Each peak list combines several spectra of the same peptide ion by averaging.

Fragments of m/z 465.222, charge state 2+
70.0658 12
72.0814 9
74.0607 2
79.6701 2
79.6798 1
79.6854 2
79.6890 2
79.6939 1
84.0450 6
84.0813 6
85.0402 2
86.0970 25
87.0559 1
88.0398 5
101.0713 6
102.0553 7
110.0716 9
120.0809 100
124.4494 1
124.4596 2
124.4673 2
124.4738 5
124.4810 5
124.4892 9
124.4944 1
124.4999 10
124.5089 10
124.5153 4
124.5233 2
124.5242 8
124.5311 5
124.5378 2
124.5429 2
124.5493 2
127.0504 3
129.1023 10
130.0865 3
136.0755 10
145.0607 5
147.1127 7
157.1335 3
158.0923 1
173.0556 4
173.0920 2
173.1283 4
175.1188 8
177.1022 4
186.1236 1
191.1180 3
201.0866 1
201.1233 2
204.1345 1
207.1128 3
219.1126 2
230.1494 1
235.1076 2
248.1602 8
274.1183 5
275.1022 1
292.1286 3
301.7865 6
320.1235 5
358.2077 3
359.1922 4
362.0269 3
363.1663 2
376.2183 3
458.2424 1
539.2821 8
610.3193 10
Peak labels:
  147.1127 y1+ +K
  248.1602 y2+ +T
  376.2183 y3+ +Q
  539.2821 y4+ +Y
  610.3193 y5+ +A
  173.0556 b2+ +DG
  320.1235 b3+ +F
  129.1023 y1-H2O+
  130.0865 y1-NH3+
  230.1494 y2-H2O+
  358.2077 y3-H2O+
  359.1922 y3-NH3+
  88.0398 a1+
  145.0607 a2+
  292.1286 a3+
  191.1180 internal-FA-CO
  207.1128 internal-AY-CO
  219.1126 internal-FA
  235.1076 internal-AY
  363.1663 internal-AYQ
  74.0607 Imm-T
  84.0450 Imm-Q-NH3
  84.0813 Imm-K-NH3
  101.0713 Imm-Q
  120.0809 Imm-F
  136.0755 Imm-Y
Proposed peptide: DGFAYQTK, probability 0.99
PTMs: none; Elemental formula: C42H60N10O14; Bond coverage: 6 of 7; Taxon: Escherichia coli; Order taken from the database: D1-G2

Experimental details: Origin (species): Escherichia coli. Fragmentation = HCD.